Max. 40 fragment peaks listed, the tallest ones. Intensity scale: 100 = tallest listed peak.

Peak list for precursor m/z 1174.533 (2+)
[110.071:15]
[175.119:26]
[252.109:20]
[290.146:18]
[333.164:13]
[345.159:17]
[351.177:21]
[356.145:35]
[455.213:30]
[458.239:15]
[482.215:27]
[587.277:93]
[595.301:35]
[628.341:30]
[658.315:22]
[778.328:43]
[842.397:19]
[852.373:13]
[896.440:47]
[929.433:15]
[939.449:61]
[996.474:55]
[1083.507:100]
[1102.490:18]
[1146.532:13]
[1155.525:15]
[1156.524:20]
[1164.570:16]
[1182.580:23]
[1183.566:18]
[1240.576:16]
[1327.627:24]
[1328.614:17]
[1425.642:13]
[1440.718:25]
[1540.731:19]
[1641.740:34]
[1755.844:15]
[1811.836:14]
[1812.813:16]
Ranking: {"VMSAFGLTDDQVSGPPSAPAEDR via the M+1 peak": "90%"}
Mods: none | Molecular formula: C99H155N27O37S | Cleavages seen: 11 of 22 | Measured neutral mass: 2347.051 Da (M+1 peak)
Explained peaks: y11 at 1083.507; y5 at 587.277; y9 at 939.449; y10 at 996.474; y16 at 1641.740; y1 at 175.119; y12 at 1182.580; y6 at 658.315; y8 at 842.397; y2 at 290.146; y12-18 at 1164.570; y18 at 1811.836

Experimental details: The material is from Homo sapiens. Fragmentation method: HCD.